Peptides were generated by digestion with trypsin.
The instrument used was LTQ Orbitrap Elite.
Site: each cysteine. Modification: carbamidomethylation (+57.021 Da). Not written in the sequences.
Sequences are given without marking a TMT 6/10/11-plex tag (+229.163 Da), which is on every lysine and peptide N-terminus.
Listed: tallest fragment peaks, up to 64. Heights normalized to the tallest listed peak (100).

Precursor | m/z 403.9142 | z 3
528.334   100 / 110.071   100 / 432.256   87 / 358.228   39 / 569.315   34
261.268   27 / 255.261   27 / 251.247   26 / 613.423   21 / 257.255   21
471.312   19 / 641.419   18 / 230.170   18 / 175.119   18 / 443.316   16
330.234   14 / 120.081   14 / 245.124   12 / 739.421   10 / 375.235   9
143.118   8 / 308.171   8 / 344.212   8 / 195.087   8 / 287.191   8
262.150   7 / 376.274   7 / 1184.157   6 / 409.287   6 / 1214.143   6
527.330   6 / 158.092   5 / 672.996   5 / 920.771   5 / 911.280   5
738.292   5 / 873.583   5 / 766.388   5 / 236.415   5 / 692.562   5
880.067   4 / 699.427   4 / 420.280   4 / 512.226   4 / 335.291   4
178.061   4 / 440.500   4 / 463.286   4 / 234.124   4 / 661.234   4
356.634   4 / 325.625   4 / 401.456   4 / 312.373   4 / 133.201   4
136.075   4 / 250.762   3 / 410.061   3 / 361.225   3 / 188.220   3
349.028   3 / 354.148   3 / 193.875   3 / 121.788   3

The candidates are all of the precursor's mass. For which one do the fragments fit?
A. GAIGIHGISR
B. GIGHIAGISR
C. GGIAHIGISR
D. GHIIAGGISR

Answer: A (GAIGIHGISR). Matched b and y ion counts: 11 for A, 5 for B, 7 for C and 6 for D.

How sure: confident
Fragment annotation: H immonium 110.071; y1-NH3+ 158.092; y1+ 175.119; int HG 195.087; cleaved tag 230.170; y2-NH3+ 245.124; y2+ 262.150; b1+ 287.191; int GIH 308.171; a2+ 330.234; b2+ 358.228; y3+ 375.235; y4+ 432.256; a3+ 443.316; b3+ 471.312; b4+ 528.334; y5+ 569.315; a5+ 613.423; b5+ 641.419; y7+ 739.421